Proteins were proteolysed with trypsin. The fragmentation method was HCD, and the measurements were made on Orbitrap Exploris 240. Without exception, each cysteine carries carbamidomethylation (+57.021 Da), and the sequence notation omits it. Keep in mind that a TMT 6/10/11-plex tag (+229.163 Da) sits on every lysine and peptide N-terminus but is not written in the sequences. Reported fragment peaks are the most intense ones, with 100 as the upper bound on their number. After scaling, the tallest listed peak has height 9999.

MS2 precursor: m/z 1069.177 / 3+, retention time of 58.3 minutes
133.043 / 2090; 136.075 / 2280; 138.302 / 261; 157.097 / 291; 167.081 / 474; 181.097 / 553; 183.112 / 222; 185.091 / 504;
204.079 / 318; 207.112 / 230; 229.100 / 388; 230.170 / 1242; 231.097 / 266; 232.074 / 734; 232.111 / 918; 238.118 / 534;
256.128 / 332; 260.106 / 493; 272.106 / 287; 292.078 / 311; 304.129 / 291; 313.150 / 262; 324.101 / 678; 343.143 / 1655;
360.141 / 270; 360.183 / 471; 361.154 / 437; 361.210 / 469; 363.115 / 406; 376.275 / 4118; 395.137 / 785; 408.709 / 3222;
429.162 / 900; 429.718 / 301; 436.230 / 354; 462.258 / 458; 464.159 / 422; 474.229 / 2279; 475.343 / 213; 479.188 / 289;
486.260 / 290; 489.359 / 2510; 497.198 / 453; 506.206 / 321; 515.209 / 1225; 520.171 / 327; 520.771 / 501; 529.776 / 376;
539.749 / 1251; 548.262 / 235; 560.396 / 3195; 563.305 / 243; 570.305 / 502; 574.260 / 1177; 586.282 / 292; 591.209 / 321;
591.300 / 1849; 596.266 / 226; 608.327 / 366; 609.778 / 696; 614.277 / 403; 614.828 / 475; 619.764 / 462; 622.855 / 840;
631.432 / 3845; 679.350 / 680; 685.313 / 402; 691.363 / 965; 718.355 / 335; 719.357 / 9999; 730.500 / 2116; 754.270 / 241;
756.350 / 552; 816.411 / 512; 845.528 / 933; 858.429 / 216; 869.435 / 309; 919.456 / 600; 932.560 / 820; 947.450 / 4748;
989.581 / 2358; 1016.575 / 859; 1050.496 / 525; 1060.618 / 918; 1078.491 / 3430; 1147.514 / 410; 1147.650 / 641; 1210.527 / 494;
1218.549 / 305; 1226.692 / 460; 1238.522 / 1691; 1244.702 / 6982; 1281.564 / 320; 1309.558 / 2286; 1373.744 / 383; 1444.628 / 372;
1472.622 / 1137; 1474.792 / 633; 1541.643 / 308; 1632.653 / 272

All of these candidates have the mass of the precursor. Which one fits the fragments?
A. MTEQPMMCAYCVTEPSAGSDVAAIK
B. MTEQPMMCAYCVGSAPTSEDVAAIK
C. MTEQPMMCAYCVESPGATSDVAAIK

Answer A: MTEQPMMCAYCVTEPSAGSDVAAIK. For the b and y ions, the match counts are 25 for A, 18 for B and 19 for C.

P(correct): 99%
Annotation:
imm. C(cam): 133.04
imm. Y: 136.08
internal PS-CO: 157.10
internal PS-H2O: 167.08
internal PS: 185.09
internal CA-CO: 204.08
internal PM: 229.10
cleaved tag: 230.17
internal TE: 231.10
internal CA: 232.07
internal CV-CO: 232.11
internal PSA-H2O: 238.12
internal PSA: 256.13
internal CV: 260.11
internal MC: 292.08
internal PSAG: 313.15
internal YC: 324.10
internal CVT-H2O: 343.14
internal PMM: 360.14
internal CVT: 361.15
b1: 361.21
internal MCA: 363.12
y1: 376.28
internal CAY: 395.14
b2: 462.26
y2: 489.36
internal PSAGSD: 515.21
internal PMMC: 520.17
y3: 560.40
a3: 563.31
internal PMMCA: 591.21
b3: 591.30
y11(2+): 622.86
y4: 631.43
a4: 691.36
b4: 719.36
y5: 730.50
internal PMMCAY: 754.27
b5: 816.41
y6: 845.53
a6: 919.46
y7: 932.56
b6: 947.45
y8: 989.58
a7: 1050.50
y9: 1060.62
b7: 1078.49
y10: 1147.65
a8: 1210.53
y11-H2O: 1226.69
b8: 1238.52
y11: 1244.70
a9: 1281.56
b9: 1309.56
y12: 1373.74
a10: 1444.63
b10: 1472.62
y13: 1474.79
b11: 1632.65